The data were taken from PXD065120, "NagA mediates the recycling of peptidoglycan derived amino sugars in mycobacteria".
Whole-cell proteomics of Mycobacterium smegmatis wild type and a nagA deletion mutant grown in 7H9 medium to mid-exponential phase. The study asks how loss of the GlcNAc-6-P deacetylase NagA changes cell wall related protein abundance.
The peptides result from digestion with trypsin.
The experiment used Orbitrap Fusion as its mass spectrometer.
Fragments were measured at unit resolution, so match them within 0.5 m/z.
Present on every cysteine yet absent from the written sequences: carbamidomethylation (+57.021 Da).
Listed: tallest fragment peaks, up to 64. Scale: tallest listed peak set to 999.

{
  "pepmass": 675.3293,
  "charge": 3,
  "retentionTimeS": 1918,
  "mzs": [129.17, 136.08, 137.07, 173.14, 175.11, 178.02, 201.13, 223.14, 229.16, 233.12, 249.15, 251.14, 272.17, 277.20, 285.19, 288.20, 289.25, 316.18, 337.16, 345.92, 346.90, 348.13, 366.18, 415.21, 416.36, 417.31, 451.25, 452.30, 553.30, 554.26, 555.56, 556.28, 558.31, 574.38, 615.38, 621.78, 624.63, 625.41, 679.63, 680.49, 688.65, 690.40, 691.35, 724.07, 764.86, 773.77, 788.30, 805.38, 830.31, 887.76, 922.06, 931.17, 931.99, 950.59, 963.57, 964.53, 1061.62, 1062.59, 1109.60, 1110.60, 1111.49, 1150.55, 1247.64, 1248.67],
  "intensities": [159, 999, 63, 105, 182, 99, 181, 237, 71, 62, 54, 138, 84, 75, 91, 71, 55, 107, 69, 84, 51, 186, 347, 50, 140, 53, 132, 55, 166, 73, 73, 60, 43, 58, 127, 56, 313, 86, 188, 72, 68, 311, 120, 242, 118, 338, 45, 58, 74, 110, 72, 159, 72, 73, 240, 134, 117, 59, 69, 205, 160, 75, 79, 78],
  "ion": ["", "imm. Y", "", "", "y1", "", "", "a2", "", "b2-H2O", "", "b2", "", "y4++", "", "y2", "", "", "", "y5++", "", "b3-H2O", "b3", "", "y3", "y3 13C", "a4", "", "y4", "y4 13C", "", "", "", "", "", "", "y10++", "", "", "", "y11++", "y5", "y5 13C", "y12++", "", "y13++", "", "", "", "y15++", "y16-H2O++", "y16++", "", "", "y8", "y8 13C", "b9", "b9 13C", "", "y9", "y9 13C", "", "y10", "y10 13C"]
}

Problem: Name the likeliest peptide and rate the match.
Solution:
* YSDIVAQHFGTDHHQIR [firm]

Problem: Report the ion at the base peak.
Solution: Identity of m/z 136.08: imm. Y - the immonium ion of tyrosine.

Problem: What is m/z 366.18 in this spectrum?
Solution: The m/z 366.18 peak is b3, meaning the first 3 residues (YSD), charge 1+.

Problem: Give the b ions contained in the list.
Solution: b2, b3 and b9.